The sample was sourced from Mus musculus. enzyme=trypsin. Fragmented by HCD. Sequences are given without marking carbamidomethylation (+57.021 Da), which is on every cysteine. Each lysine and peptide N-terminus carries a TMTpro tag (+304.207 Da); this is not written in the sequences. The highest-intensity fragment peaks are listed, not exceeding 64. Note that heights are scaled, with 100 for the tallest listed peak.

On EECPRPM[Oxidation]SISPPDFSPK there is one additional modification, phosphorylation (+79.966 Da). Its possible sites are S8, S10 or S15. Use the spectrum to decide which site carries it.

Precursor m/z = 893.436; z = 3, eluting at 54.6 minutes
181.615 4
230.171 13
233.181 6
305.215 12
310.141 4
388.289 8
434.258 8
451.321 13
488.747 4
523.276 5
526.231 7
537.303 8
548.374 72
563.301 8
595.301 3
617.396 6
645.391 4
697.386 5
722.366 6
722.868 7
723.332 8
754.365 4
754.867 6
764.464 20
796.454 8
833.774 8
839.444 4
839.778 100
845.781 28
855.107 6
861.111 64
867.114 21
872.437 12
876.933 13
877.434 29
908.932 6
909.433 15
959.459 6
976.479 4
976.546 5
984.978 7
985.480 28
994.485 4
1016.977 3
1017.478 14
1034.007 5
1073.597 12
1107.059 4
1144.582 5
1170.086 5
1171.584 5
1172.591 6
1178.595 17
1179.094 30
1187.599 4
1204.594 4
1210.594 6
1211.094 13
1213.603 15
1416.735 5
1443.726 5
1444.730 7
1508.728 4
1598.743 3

Assigned site S15: EECPRPM[Oxidation]SISPPDFS[Phospho]PK. There is a fit between b10++ at 754.365, b13++ at 908.932 and y7 at 1171.584 and S15, and none between b10++ at 754.365, b13++ at 908.932 and y7 at 1171.584 and S10. Compatible with b10++ at 754.365, b13++ at 908.932 and y7 at 1171.584: S15. Not compatible: S8.

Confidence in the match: secure, 99%
Fragment ions: 548.37 is y2, 764.46 is y4-H3PO4, 451.32 is y1, 1073.60 is y7-H3PO4, 305.22 is whole tag, 537.30 is y7-H3PO4++, 723.33 is b3, 434.26 is b1, 563.30 is b2, 1444.73 is b10-CH4SO 13C, 959.46 is b5-NH3, 908.93 is b13++, 617.40 is y3-H3PO4, 754.87 is b10++ 13C, 1172.59 is y7 13C, 1443.73 is b10-CH4SO, 1171.58 is y7, 976.55 is y6-H3PO4, 976.48 is b5, 754.37 is b10++, 310.14 is int(PPD), 488.75 is b5++, 1016.98 is b15-H3PO4++